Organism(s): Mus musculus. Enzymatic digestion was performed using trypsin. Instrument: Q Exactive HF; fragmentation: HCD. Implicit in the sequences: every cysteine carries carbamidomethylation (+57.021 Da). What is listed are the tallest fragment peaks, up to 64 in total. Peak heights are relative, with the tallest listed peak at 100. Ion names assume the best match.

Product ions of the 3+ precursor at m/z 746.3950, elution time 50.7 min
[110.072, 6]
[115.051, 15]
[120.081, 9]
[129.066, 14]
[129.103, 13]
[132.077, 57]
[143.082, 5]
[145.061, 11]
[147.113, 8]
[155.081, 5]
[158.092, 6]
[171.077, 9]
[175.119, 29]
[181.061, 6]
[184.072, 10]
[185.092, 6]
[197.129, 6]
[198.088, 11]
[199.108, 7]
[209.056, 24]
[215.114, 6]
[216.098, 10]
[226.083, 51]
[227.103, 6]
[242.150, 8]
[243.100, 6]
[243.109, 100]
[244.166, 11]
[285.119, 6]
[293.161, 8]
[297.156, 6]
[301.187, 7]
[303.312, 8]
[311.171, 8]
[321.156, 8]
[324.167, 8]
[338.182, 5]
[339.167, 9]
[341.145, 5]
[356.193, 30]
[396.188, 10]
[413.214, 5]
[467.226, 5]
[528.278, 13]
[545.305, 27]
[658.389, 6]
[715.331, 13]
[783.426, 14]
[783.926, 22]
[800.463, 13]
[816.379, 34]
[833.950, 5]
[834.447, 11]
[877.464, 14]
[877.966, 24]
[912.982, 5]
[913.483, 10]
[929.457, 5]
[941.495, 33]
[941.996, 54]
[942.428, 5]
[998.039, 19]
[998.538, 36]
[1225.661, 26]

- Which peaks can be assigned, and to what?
  m/z 175.119: y1 +R
m/z 545.305: y5
m/z 658.389: y6 +L
m/z 800.463: y8 +AA
m/z 1225.661: y12
m/z 783.426: y15^2 +PSR
m/z 833.950: y16^2 +T
m/z 877.464: y17^2 +S
m/z 912.982: y18^2 +A
m/z 941.495: y19^2 +G
m/z 998.039: y20^2 +L
m/z 243.109: b2 +NQ
m/z 356.193: b3 +L
m/z 413.214: b4 +G
m/z 158.092: y1-NH3
m/z 528.278: y5-NH3
m/z 226.083: b2-NH3
m/z 338.182: b3-H2O
m/z 339.167: b3-NH3
m/z 396.188: b4-NH3
m/z 467.226: b5-NH3
m/z 215.114: a2
m/z 129.066: int GA
m/z 143.082: int AA
m/z 185.092: int PS
m/z 198.088: int GAS-H2O
m/z 199.108: int TP
m/z 216.098: int GAS
m/z 242.150: int QL
m/z 297.156: int PQA
m/z 783.926: y15^2 iso1
m/z 877.966: y17^2 iso1
m/z 913.483: y18^2 iso1
m/z 941.996: y19^2 iso1
m/z 998.538: y20^2 iso1

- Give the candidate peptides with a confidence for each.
  NQLGASTPSRPQAEAALPTTAR
Confidence: 99%